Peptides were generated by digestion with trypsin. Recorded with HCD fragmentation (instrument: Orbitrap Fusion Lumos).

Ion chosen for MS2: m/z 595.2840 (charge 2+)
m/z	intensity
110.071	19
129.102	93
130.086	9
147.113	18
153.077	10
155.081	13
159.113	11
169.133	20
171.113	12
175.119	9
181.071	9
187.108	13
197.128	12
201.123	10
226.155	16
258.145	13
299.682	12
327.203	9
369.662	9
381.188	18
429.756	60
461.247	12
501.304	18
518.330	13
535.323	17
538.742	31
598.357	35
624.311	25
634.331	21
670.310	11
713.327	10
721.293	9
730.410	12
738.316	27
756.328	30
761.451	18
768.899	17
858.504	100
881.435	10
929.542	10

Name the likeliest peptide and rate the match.
LGEEHYNTAR
Est. probability: 0.99

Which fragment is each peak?
175.119 (y1); 461.247 (y4); 624.311 (y5); 381.188 (y6^2); 538.742 (y9^2); 171.113 (b2); 110.071 (imm. H)

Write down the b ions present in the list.
b2.

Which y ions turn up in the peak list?
y1, y4, y5, y6 and y9.